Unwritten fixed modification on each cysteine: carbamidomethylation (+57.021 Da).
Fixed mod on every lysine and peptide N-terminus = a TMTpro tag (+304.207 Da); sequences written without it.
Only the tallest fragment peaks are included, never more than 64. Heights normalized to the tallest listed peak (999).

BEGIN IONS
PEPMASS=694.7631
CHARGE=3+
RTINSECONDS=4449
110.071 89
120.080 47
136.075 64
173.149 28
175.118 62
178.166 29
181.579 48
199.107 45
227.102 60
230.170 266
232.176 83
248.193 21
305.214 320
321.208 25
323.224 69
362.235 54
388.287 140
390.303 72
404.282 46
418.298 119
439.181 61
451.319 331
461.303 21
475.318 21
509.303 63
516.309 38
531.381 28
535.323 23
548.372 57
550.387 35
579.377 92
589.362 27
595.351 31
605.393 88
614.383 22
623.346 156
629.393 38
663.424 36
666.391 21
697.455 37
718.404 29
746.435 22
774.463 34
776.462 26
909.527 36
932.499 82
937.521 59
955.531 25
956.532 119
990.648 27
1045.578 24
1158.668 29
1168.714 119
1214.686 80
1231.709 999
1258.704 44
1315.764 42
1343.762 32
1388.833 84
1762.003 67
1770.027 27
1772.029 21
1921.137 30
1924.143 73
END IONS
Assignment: LGGGEVDLKGPK - firm, 99%
Calculated mass: 2081.2666 Da
Matched intensity: 23%
From protein: AHNAK nucleoprotein (Ahnak, E9Q616)
Residues: 4715-4726
Protein's organism: Mus musculus
Neutral mass: 2081.267 Da
Order not shown by the fragments: V6-D7
Marked peaks: 305.214 (whole tag), 390.303 (a1), 418.298 (b1), 451.319 (y1), 475.318 (b2), 548.372 (y2), 589.362 (b4), 605.393 (y3), 718.404 (b5), 932.499 (b7), 1045.578 (b8)

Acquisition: Organism of origin: Mus musculus. Conditions of this sample: material: chondrocytes; extract: total protein (unenriched); fraction: 12. The sample was digested using trypsin. Instrument used: Orbitrap Fusion Lumos.